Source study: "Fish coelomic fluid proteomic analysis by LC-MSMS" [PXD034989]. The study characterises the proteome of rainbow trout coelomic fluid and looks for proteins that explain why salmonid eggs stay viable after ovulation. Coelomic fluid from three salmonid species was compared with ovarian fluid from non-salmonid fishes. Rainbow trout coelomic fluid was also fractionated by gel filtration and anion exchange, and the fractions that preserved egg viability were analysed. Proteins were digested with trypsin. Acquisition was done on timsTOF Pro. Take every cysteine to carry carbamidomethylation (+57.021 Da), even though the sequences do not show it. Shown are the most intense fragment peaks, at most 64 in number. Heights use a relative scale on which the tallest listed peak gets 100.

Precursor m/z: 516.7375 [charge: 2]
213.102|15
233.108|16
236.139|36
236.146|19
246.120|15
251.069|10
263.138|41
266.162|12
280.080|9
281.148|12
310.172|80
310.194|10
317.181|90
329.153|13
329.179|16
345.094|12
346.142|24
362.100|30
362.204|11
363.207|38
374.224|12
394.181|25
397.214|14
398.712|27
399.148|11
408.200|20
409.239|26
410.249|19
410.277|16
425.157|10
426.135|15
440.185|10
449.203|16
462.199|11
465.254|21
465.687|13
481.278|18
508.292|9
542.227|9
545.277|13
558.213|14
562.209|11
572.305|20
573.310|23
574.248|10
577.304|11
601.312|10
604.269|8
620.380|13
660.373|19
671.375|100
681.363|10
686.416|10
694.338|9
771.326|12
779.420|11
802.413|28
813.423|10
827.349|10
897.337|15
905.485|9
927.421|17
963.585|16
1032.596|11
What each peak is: y2 +YK 310.172, y3 +V 409.239, y4 +Y 572.305, y5 +V 671.375, y6 +M 802.413, b3 +DDM 362.100, DMV internal 346.142, VYV internal 362.204, MVY internal 394.181
Possible peptides:
1. DDMVYVYK (0.99)
Modified residues: none
Formula: C47H69N9O15S
Calculated monoisotopic mass: 1031.4634 Da
Error: -2.8 ppm
Share of listed intensity explained: 28%
Bond coverage: 5 of 7
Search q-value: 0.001
Neutral mass: 1031.460 Da
Stretches of unproven order: Y7-K8